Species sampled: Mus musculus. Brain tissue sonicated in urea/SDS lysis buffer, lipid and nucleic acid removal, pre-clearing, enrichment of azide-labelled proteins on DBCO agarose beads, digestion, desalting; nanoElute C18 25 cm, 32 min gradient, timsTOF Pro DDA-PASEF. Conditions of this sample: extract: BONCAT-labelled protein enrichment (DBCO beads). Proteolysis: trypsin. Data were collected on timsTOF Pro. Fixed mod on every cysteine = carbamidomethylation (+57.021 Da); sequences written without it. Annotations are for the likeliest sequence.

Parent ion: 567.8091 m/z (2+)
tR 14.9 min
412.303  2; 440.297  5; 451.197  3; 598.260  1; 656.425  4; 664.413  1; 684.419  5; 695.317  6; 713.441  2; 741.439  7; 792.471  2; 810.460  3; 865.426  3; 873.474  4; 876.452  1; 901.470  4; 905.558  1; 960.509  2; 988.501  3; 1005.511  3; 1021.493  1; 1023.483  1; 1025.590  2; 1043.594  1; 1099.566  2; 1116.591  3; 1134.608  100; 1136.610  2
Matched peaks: 451.197 (y4), 598.260 (y5 +F), 695.317 (y6 +P), 865.426 (y8 +GL), 440.297 (b4), 684.419 (b6 +PF), 741.439 (b7 +G), 901.470 (b8 +C), 988.501 (b9 +S), 412.303 (a4), 656.425 (a6), 713.441 (a7), 873.474 (a8), 960.509 (a9), 1134.608 (prec)
Candidate peptides:
* LRGLPFGCSK	near certain
Modifications: only the fixed ones
Formula: C50H83N15O13S
Monoisotopic mass: 1133.6015 Da
Precursor error: +1.8 ppm
Share of listed intensity explained: 87%
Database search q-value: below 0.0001
Precursor neutral mass: 1133.604 Da
Stretches of unproven order: L1-R2, G3-L4